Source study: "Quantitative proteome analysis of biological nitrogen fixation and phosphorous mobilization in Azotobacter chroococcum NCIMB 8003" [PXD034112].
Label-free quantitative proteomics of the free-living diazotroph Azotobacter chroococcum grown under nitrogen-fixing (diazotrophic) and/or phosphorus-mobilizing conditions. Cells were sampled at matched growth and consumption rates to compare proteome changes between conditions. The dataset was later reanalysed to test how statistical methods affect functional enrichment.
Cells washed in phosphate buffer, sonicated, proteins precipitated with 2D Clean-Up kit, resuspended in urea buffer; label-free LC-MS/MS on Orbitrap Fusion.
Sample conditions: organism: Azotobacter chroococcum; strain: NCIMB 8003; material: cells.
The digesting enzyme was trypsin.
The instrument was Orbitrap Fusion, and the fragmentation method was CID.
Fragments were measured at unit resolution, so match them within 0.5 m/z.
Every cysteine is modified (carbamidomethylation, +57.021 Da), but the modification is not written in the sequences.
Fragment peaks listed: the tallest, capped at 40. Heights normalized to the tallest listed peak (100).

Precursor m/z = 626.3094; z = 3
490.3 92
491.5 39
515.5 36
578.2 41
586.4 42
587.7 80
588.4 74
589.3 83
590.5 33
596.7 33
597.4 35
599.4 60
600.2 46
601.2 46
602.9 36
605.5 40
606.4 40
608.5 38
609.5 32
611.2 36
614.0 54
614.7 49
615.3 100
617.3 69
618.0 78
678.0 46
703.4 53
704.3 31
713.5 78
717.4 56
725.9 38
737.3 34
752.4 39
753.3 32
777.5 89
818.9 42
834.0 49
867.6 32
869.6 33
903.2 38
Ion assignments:
490.3,y5
589.3,y6 +V
717.4,y7 +Q
703.4,b8
515.5,b11²⁺ +PND
491.5,y5 isotope
704.3,b8 isotope
Putative peptide: AAVDAGFAPNDMQVGQTGK [90%]
Modifications: none
Theoretical neutral mass: 1875.8785 Da
Explained intensity: 19%
Bonds covered: 5 of 18
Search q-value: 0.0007
Observed mass: 1875.906 Da